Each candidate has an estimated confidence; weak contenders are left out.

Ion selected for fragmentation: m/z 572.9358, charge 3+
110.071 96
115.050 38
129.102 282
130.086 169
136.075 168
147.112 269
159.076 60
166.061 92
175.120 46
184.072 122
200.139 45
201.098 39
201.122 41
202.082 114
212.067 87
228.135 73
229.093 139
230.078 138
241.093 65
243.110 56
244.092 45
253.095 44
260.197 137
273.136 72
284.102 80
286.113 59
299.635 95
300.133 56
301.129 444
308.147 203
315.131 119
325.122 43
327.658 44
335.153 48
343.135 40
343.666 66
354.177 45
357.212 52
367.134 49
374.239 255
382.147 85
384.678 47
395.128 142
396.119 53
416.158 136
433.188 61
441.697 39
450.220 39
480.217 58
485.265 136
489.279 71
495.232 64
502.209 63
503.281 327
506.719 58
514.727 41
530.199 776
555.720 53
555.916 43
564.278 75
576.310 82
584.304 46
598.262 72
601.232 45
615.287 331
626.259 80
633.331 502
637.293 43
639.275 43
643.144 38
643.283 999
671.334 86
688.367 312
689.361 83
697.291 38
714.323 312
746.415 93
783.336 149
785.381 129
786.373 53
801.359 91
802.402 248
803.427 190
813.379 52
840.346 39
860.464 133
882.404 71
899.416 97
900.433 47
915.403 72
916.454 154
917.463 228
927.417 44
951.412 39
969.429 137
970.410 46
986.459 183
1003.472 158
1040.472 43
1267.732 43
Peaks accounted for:
110.07: Imm-H
129.10: y(1)-18
130.09: y(1)-17
136.08: Imm-Y
147.11: y(1)
159.08: AS internal
184.07: SN-18 internal
200.14: NI-28 internal
201.10: NN-28 internal
202.08: SN internal
228.14: NI internal
229.09: NN internal
230.08: DN internal
244.09: EN internal
253.10: HD internal
260.20: y(2)
273.14: a(2)
300.13: NNA internal
301.13: b(2)
315.13: NAE internal
343.14: NNN internal
357.21: y(3)-17
367.13: HDN internal
374.24: y(3)
416.16: b(3)
450.22: y(8)-17^2
480.22: HDNI internal
485.27: y(4)-18
503.28: y(4)
506.72: b(9)-17^2
530.20: b(4)
615.29: a(5)
626.26: b(5)-17
643.28: b(5)
671.33: y(6)-17
688.37: y(6)
697.29: b(6)-17
714.32: b(6)
783.34: b(7)-18
785.38: y(7)-17
801.36: b(7)
802.40: y(7)
899.42: y(8)-17
915.40: b(8)
916.45: y(8)
986.46: y(9)-17
1003.47: y(9)
Top hit: YHDNIASNNNAENLK - 99%
PTMs: none | Chemical formula: C71H109N23O27 | Calculated monoisotopic mass: 1715.7863 Da | Error: -0.4 ppm | Share of listed intensity explained: 66% | Backbone bonds with an ion: 12 of 14 | Measured neutral mass: 1715.786 Da | Order not fixed by the main ion series: Y1-H2, N10-A11

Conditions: Digestion protease: trypsin. MS instrument: Orbitrap Exploris 480 | fragmentation: HCD.